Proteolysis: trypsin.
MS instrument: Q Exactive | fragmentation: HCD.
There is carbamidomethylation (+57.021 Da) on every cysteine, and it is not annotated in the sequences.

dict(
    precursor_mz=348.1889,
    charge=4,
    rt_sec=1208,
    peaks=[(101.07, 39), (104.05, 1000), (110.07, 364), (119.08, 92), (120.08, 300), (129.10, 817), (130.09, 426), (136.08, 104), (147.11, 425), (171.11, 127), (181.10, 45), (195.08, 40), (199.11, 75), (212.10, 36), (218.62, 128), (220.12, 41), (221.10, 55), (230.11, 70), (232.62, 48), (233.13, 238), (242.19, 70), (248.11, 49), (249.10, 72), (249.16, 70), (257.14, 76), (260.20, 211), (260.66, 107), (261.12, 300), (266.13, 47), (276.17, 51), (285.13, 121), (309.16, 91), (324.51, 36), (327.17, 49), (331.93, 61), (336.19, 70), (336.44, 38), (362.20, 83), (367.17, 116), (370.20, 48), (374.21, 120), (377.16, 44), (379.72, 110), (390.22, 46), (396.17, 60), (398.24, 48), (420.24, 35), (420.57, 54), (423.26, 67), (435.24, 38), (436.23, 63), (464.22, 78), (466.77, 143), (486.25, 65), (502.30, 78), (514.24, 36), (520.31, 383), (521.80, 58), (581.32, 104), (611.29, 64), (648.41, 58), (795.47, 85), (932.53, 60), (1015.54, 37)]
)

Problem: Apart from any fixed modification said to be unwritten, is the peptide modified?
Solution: No, none.

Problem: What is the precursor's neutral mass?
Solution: The m/z less the proton mass (1.00728), all multiplied by 4, is 1388.726 Da.

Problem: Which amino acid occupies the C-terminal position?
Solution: Lysine (K).

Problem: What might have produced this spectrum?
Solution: MPTQHFKPYLK [confident, 99%]

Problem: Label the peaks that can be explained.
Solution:
- imm. M, 104.05
- y1-H2O, 129.10
- y1-NH3, 130.09
- y1, 147.11
- y4, 520.31
- imm. H, 110.07
- int(PY), 261.12
- imm. F, 120.08
- int(PY-CO), 233.13
- y2, 260.20
- y7++, 466.77
- int(PT-CO), 171.11
- int(HF), 285.13
- int(PYL), 374.21
- int(TQH), 367.17
- y4++, 260.66
- imm. Y, 136.08
- y9++, 581.32
- int(PTQ-H2O), 309.16
- y4-H2O, 502.30
- int(PTQH), 464.22
- int(HF-CO), 257.14
- int(PT), 199.11
- y2-H2O, 242.19
- int(TQ), 230.11
- y3, 423.26
- int(PTQHF), 611.29
- y7, 932.53
- y5, 648.41
- y10+++ isotope, 420.57
- int(FK), 276.17
- int(PTQ), 327.17
- y6++, 398.24
- int(QH), 266.13
- int(PT-H2O), 181.10
- imm. Q, 101.07
- int(TQ-H2O), 212.10
- int(TQHF), 514.24
- y10+++, 420.24

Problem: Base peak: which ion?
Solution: Ion imm. M is the peak at m/z 104.05: the immonium ion of methionine.